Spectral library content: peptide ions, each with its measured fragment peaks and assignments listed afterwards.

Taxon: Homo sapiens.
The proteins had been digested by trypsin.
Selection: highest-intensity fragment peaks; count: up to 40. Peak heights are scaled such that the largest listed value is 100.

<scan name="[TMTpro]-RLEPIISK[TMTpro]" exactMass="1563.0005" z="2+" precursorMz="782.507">
<mz_values>211.144 230.170 232.177 305.214 388.288 419.294 444.289 451.319 461.315 538.352 546.405 557.373 574.399 651.436 661.420 675.447 686.415 703.442 773.503 861.572 868.557 885.584 896.552 913.579 998.669 1009.637 1026.663 1085.702 1113.695 1131.705 1259.803 1315.833 1331.833 1334.845 1385.848 1391.866 1402.872 1403.870 1406.881 1546.981</mz_values>
<intensity_values>5.3 42.6 8.3 21.4 9.6 22.8 18.0 21.2 38.5 26.8 12.5 14.8 12.1 15.7 7.3 39.8 45.0 82.6 7.0 31.3 8.5 15.3 21.8 8.5 13.5 13.2 8.9 8.0 11.0 60.8 8.6 9.0 6.6 22.6 13.3 32.3 45.4 100.0 81.1 35.3</intensity_values>
<annotation>"int. PI" "" "" "intact tag" "" "" "" "y1+" "b1+" "y2+" "a2+" "b2-NH3+" "b2+" "y3+" "" "a3+" "b3-NH3+" "b3+" "p-H2O++" "y5+" "" "a5+" "b5-NH3+" "b5+" "a6+" "b6-NH3+" "b6+" "a7+" "b7+" "" "" "" "" "" "" "" "" "" "" ""</annotation>
</scan>
Estimated confidence: 99%

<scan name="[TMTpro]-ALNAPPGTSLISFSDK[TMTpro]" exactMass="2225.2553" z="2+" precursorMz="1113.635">
<mz_values>110.072 120.081 136.076 175.119 230.170 232.140 233.180 305.214 348.256 353.182 376.251 388.288 451.320 461.341 489.335 535.288 548.372 553.298 566.345 575.382 603.378 646.423 653.379 666.383 674.415 682.315 698.357 771.469 774.469 800.444 866.472 887.479 1000.563 1185.618 1221.544 1339.736 1425.654 1456.805 1552.854 1553.855</mz_values>
<intensity_values>32.3 7.1 8.1 12.2 42.6 13.2 12.4 34.4 23.7 7.7 82.0 13.8 57.5 7.5 32.8 9.4 22.7 10.9 17.1 14.6 100.0 26.7 19.7 9.8 73.3 8.6 8.1 7.2 7.0 15.2 7.2 26.7 8.8 10.4 7.4 31.8 6.8 8.7 7.4 49.4</intensity_values>
<annotation>"" "imm. F" "" "" "" "" "" "intact tag" "a1+" "int. PPGT" "b1+" "" "y1+" "a2+" "b2+" "" "" "int. PPGTSL" "y2+" "a3+" "b3+" "a4+" "y3+" "" "b4+" "" "" "b5+" "" "y4+" "" "y5+" "y6+" "" "" "" "" "" "y12+" ""</annotation>
</scan>
Estimated confidence: 99%

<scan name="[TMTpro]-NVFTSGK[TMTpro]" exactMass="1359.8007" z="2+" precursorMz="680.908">
<mz_values>110.072 136.076 159.092 173.150 175.119 176.160 230.170 232.177 248.194 305.214 388.288 391.262 419.257 420.239 434.257 451.320 490.331 508.341 518.326 595.374 597.320 637.399 665.394 696.421 722.409 748.431 766.442 825.480 835.463 843.489 853.474 910.495 928.504 942.558 1056.602 1131.645 1185.661 1188.672 1201.674 1205.693</mz_values>
<intensity_values>12.6 8.6 8.1 10.2 4.7 7.7 69.2 9.9 7.0 35.2 11.9 17.0 100.0 5.2 9.5 29.7 34.1 31.4 53.4 38.6 5.2 13.8 42.3 33.3 4.9 5.9 23.3 5.9 5.4 30.0 12.3 6.3 4.9 11.5 8.2 8.7 6.0 8.9 13.5 25.1</intensity_values>
<annotation>"" "" "" "" "" "" "" "" "" "intact tag" "" "a1+" "b1+" "" "" "y1+" "a2+" "y2+" "b2+" "y3+" "" "a3+" "b3+" "y4+" "" "b4-H2O+" "b4+" "y5-H2O+" "b5-H2O+" "y5+" "b5+" "b6+" "" "y6+" "" "" "" "" "" ""</annotation>
</scan>
Estimated confidence: 99%

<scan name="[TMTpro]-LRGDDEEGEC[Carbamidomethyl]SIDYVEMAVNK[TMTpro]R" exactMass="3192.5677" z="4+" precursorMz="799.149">
<mz_values>102.055 136.076 175.119 229.118 230.170 305.214 316.150 418.298 451.320 704.436 746.448 789.490 820.533 861.475 990.518 1022.609 1091.564 1119.561 1151.650 1176.583 1250.721 1277.631 1305.624 1374.646 1413.795 1437.659 1461.677 1465.654 1524.691 1528.811 1534.676 1552.685 1641.891 1780.799 1943.860 2171.972 2672.679 2862.303 2867.324 2884.344</mz_values>
<intensity_values>22.6 51.6 42.6 10.2 28.2 11.9 9.8 10.7 13.0 13.5 39.8 12.4 10.9 91.0 19.1 32.7 16.0 25.6 28.7 16.9 19.3 15.2 41.8 13.3 35.3 21.4 11.0 31.0 10.8 26.9 20.9 34.0 9.8 100.0 16.0 9.6 13.0 12.3 9.4 13.9</intensity_values>
<annotation>"imm. E" "imm. Y" "y1+" "int. ID" "" "intact tag" "int. SID" "b1+" "" "y3-NH3+" "b4+" "" "y4+" "b5+" "b6+" "y6+" "a7+" "b7+" "y7+" "b8+" "y8+" "a9+" "b9+" "" "y9+" "a10+" "" "b10+" "a11+" "y10+" "b11-H2O+" "b11+" "y11+" "b13+" "b14+" "b16+" "" "" "" ""</annotation>
</scan>
Estimated confidence: 99%

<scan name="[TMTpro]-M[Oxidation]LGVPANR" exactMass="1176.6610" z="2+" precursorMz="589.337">
<mz_values>110.072 112.087 120.081 158.092 169.097 175.119 230.170 272.135 276.216 283.140 289.162 300.167 305.215 321.209 388.251 397.220 420.241 423.198 440.225 447.325 451.319 455.236 457.252 551.283 581.289 581.826 602.278 613.342 622.355 629.430 657.426 721.424 726.426 809.464 884.513 903.492 952.535 1030.584 1043.592 1113.671</mz_values>
<intensity_values>16.2 13.3 18.1 13.6 9.2 70.3 22.8 18.2 8.2 13.1 10.5 7.1 13.4 15.7 10.9 9.9 9.1 12.5 38.8 8.7 6.6 11.8 32.1 6.5 11.0 7.0 7.7 18.3 9.3 12.2 27.7 8.1 18.1 6.2 7.8 6.8 23.2 9.8 31.5 100.0</intensity_values>
<annotation>"" "imm. R-NH3" "" "y1-NH3+" "" "y1+" "" "y2-NH3+" "" "int. PAN" "y2+" "" "intact tag" "" "" "" "" "" "y4-NH3+" "" "" "" "y4+" "" "" "" "" "y6+" "b3+" "" "b4-CH4SO+" "b4+" "y7+" "" "" "" "" "" "" ""</annotation>
</scan>
Estimated confidence: 99%